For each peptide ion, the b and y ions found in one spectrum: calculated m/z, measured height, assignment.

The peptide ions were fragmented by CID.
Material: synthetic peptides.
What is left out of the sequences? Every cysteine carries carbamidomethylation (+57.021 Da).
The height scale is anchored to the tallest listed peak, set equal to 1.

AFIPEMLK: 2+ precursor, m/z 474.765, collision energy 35
147.113=0.01 (y1)
219.113=0.39 (b2)
260.197=0.02 (y2)
309.170=0.01 (y5++)
332.197=0.36 (b3)
365.712=0.12 (y6++)
391.237=0.05 (y3)
429.250=0.02 (b4)
439.246=0.03 (y7++)
520.280=0.01 (y4)
558.292=0.01 (b5)
617.333=1.00 (y5)
689.333=0.02 (b6)
730.417=0.44 (y6)
802.417=0.02 (b7)
877.485=0.01 (y7)

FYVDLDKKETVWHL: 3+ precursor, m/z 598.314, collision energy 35
228.124=0.01 (y3++)
269.161=0.02 (y2)
277.658=0.01 (y4++)
311.139=0.10 (b2)
328.182=0.01 (y5++)
410.207=0.02 (b3)
441.224=0.01 (b7++)
455.240=0.06 (y3)
456.751=0.02 (y7++)
505.271=0.02 (b8++)
520.798=0.38 (y8++)
525.234=0.02 (b4)
554.309=0.12 (y4)
569.793=0.03 (b9++)
578.311=0.03 (y9++)
620.316=0.01 (b10++)
634.854=0.10 (y10++)
638.318=0.01 (b5)
655.356=0.03 (y5)
669.851=0.01 (b11++)
692.367=0.27 (y11++)
741.901=1.00 (y12++)
753.345=0.05 (b6)
762.890=0.01 (b12++)
784.399=0.03 (y6)
823.433=0.14 (y13++)
831.420=0.08 (b13++)
881.440=0.01 (b7)
912.494=0.02 (y7)
1009.535=0.01 (b8)
1040.589=0.02 (y8)
1138.578=0.01 (b9)
1155.616=0.01 (y9)
1338.694=0.01 (b11)
1524.773=0.01 (b12)

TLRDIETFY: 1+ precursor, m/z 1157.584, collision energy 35
329.150=0.01 (y2)
371.240=0.09 (b3)
430.197=0.01 (y3)
486.267=0.40 (b4)
559.240=0.01 (y4)
599.351=0.12 (b5)
672.324=0.01 (y5)
728.394=1.00 (b6)
787.351=0.01 (y6)
829.441=0.15 (b7)
943.452=0.19 (y7)
976.510=0.59 (b8)
1056.536=0.10 (y8)

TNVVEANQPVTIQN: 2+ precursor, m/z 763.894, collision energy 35
216.098=0.01 (b2)
261.119=0.12 (y2)
315.166=0.08 (b3)
374.203=0.07 (y3)
414.235=0.12 (b4)
475.251=0.27 (y4)
543.277=0.17 (b5)
574.320=0.01 (y5)
614.314=0.17 (b6)
671.372=1.00 (y6)
728.357=0.17 (b7)
799.431=0.22 (y7)
856.416=0.66 (b8)
913.474=0.22 (y8)
953.469=0.01 (b9)
984.511=0.27 (y9)
1052.537=0.46 (b10)
1113.553=0.26 (y10)
1153.585=0.15 (b11)
1212.622=0.04 (y11)
1266.669=0.27 (b12)
1311.690=0.01 (y12)
1394.727=0.03 (b13)
1425.733=0.01 (y13)

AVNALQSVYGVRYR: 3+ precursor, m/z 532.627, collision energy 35
171.113=0.28 (b2)
175.119=0.01 (y1)
247.645=0.01 (y3++)
285.156=0.22 (b3)
297.180=0.01 (y4++)
325.690=0.11 (y5++)
338.182=0.01 (y2)
356.193=0.29 (b4)
407.222=0.13 (y6++)
456.756=0.07 (y7++)
469.277=0.27 (b5)
494.283=0.01 (y3)
500.272=0.01 (y8++)
564.301=0.85 (y9++)
593.352=0.01 (y4)
597.336=0.08 (b6)
620.844=1.00 (y10++)
629.849=0.01 (b12++)
650.373=0.01 (y5)
656.362=0.60 (y11++)
684.367=0.03 (b7)
762.918=0.05 (y13++)
783.436=0.02 (b8)
813.437=0.01 (y6)
912.505=0.01 (y7)
946.499=0.02 (b9)
999.537=0.01 (y8)
1003.521=0.01 (b10)
1102.589=0.01 (b11)

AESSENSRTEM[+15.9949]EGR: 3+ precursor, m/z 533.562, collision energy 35
201.087=0.08 (b2)
232.140=0.01 (y2)
254.613=0.01 (y4++)
288.119=0.01 (b3)
319.134=0.01 (y5++)
361.183=0.01 (y3)
375.151=0.01 (b4)
431.188=0.01 (b8++)
447.709=0.02 (y7++)
481.712=0.01 (b9++)
491.225=0.01 (y8++)
504.194=0.05 (b5)
548.246=0.07 (y9++)
612.767=0.06 (y10++)
618.237=0.01 (b6)
637.261=0.01 (y5)
656.283=0.10 (y11++)
684.273=0.01 (b12++)
699.799=1.00 (y12++)
705.269=0.01 (b7)
738.309=0.01 (y6)
764.321=0.01 (y13++)

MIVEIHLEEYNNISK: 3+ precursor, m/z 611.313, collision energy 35
234.145=0.01 (y2)
245.132=0.05 (b2)
288.161=0.01 (y5++)
344.200=0.01 (b3)
347.229=0.01 (y3)
362.197=0.01 (b6++)
369.693=0.01 (y6++)
418.739=0.01 (b7++)
461.272=0.01 (y4)
473.243=0.01 (b4)
483.260=0.01 (b8++)
498.735=0.01 (y8++)
547.781=0.01 (b9++)
555.277=0.01 (y9++)
575.315=0.01 (y5)
586.327=0.01 (b5)
623.807=0.01 (y10++)
629.313=0.01 (b10++)
680.349=0.05 (y11++)
686.334=0.01 (b11++)
723.386=0.01 (b6)
738.378=0.01 (y6)
743.356=0.01 (b12++)
744.870=0.08 (y12++)
794.404=1.00 (y13++)
799.898=0.01 (b13++)
836.470=0.01 (b7)
843.414=0.01 (b14++)
850.946=0.15 (y14++)
867.421=0.01 (y7)
965.512=0.01 (b8)
996.463=0.01 (y8)
1094.555=0.01 (b9)
1109.547=0.01 (y9)
1246.606=0.01 (y10)
1257.618=0.01 (b10)
1359.690=0.01 (y11)

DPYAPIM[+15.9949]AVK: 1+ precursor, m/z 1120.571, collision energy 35
317.218=0.01 (y3)
376.150=0.01 (b3)
447.187=0.01 (b4)
464.254=0.02 (y4)
544.240=0.01 (b5)
577.338=0.01 (y5)
657.324=0.01 (b6)
674.391=0.14 (y6)
745.428=0.10 (y7)
804.360=0.02 (b7)
875.397=0.04 (b8)
908.491=0.07 (y8)
974.465=0.15 (b9)
1005.544=1.00 (y9)

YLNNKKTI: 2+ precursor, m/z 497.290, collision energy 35
233.150=0.36 (y2)
277.155=0.35 (b2)
302.195=0.01 (y5++)
317.171=0.01 (b5++)
359.216=0.47 (y6++)
361.245=0.18 (y3)
381.219=0.14 (b6++)
391.198=0.12 (b3)
415.758=0.36 (y7++)
431.743=0.75 (b7++)
505.241=0.06 (b4)
603.382=0.14 (y5)
633.336=0.19 (b5)
717.425=1.00 (y6)
761.430=0.81 (b6)
830.509=0.04 (y7)
862.478=0.05 (b7)